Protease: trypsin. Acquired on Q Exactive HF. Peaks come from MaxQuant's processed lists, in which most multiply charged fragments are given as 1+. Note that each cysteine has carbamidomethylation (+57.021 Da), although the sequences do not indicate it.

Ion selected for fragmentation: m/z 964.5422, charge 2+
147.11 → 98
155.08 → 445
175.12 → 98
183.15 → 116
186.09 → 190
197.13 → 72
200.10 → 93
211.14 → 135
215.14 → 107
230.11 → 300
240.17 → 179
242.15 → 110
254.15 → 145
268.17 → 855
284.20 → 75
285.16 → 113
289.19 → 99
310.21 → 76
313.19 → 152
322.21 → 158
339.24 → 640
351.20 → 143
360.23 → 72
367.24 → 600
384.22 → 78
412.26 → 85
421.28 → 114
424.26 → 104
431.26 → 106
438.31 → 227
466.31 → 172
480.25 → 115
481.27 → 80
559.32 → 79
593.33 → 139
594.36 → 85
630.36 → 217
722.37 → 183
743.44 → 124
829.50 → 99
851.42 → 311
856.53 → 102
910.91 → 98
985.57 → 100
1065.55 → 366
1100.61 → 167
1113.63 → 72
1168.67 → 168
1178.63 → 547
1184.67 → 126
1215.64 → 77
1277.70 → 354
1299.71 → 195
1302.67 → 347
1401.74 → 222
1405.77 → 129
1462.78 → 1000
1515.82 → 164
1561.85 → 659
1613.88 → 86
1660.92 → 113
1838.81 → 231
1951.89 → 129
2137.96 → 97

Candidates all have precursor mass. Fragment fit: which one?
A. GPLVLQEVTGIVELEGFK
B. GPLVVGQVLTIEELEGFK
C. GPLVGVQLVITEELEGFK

Candidate B.

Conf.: very high
Ion assignments: y13 1462.78, b3 268.17, y14 1561.85, a4 339.24, b4 367.24, y10 1178.63, b2 155.08, y9 1065.55, y11 1277.70, y7 851.42, a5 438.31, int GQ 186.09, y6 722.37, a3 240.17, b5 466.31, y3 351.20, y5 593.33, int PL 211.14, y12 1405.77, int PL-28 183.15, y4 480.25, int VGQ 285.16, y15 1660.92, int LT 215.14, y1 147.11, int PLVVGQ 594.36, int VVGQ 384.22, int PLV 310.21, int LT-18 197.13